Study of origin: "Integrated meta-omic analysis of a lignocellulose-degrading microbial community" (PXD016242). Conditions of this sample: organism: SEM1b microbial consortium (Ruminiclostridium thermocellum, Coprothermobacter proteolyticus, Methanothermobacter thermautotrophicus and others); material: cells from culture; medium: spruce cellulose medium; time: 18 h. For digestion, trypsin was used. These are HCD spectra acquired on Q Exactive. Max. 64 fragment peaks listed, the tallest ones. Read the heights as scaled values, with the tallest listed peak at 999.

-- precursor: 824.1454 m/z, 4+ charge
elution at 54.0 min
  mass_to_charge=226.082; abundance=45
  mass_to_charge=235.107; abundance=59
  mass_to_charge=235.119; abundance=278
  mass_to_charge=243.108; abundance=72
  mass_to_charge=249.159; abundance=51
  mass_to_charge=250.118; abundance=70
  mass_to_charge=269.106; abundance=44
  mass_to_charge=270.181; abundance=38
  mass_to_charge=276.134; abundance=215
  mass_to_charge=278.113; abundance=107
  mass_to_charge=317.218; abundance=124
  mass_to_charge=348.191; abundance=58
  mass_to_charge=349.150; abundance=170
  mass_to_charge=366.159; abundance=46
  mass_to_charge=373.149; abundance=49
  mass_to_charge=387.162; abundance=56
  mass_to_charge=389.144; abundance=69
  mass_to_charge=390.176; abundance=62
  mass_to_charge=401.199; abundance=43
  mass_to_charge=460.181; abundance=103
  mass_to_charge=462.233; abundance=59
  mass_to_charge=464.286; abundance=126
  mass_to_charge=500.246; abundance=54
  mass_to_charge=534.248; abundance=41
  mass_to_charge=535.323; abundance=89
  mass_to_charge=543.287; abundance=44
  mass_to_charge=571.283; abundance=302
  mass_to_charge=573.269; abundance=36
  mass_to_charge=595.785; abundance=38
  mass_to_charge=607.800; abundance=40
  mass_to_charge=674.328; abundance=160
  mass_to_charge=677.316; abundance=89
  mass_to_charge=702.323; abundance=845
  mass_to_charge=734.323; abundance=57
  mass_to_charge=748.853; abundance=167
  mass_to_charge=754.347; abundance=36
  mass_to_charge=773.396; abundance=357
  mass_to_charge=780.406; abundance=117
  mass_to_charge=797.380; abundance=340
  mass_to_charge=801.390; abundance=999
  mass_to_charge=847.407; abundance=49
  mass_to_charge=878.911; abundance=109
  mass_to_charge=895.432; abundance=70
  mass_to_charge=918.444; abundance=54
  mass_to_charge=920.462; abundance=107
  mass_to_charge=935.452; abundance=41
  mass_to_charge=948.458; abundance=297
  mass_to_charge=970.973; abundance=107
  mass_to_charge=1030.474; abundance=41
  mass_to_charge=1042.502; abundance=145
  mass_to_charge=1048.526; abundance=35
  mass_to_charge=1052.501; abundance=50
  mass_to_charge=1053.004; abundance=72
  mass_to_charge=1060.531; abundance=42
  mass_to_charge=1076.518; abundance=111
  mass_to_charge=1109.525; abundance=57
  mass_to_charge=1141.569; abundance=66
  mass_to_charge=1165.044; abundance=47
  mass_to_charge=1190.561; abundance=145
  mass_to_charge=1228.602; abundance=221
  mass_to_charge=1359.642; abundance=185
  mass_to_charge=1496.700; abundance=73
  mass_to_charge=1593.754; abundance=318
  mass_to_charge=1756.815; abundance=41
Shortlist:
#1 DRDIAMVFQNYALYPHMSVFDNMAFGLK, probability 0.99
Mods: none | Calculated monoisotopic mass: 3292.5508 Da | Precursor mass error: +0.5 ppm | Matched intensity: 91% | Backbone bonds with an ion: 22 of 27 | Species: Acetivibrio thermocellus | Measured neutral mass: 3292.552 Da | Residues whose order the peaks leave open: D1-D3, N22-M23, G26-K28
Fragment annotation: 235.107: internal YA; 235.119: internal PH; 243.108: internal QN; 250.118: internal NY-CO; 269.106: internal HM; 276.134: internal FQ; 278.113: internal NY; 317.218: y3; 348.191: internal YAL; 349.150: internal NYA; 366.159: internal PHM; 387.162: b3; 390.176: internal FQN; 401.199: b7++; 462.233: internal NYAL; 464.286: y4; 500.246: b4; 535.323: y5; 543.287: a5; 571.283: b5; 595.785: b10++; 674.328: a6; 677.316: b11++; 702.323: b6; 748.853: y13++; 773.396: a7; 780.406: y7; 797.380: y14++; 801.390: b7; 878.911: y15++; 895.432: y8; 920.462: a8; 935.452: y16++; 948.458: b8; 970.973: y17++; 1042.502: y9; 1048.526: a9; 1052.501: y18++; 1053.004: y18++ M+1; 1076.518: b9; 1109.525: y19++; 1141.569: y10; 1165.044: y20-NH3++; 1190.561: b10; 1228.602: y11; 1359.642: y12; 1496.700: y13; 1593.754: y14; 1756.815: y15